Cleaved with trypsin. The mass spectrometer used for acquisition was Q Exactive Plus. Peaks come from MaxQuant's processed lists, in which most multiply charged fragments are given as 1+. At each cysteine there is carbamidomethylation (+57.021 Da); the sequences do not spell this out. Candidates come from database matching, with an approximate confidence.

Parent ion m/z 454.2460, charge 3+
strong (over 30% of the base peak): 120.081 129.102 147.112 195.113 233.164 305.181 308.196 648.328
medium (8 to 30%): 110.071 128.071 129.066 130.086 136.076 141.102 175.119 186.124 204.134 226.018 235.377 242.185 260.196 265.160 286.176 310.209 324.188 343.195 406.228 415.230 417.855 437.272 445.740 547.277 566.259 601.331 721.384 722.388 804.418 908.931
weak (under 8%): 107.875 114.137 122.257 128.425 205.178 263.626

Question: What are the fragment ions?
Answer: 129.102 is y1-H2O, 648.328 is y6, 195.113 is b3++, 147.112 is y1, 305.181 is y3, 130.086 is y1-NH3, 204.134 is y2, 547.277 is y5, 186.124 is y2-H2O, 804.418 is y8, 242.185 is b2, 415.230 is y4-H2O

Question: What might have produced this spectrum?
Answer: LKM(+15.99)PAGVTNQTGK (prob. 99%)

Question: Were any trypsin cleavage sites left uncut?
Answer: The chain stayed uncut after K2, which makes 1.

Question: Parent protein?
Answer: Alpha-N-arabinofuranosidase (SAMN05444388_11737, A0A1M5VFM2), residues 365 to 377.

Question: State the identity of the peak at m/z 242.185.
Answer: The annotation at m/z 242.185 is b2, which stands for the first 2 residues (LK), charge 1+.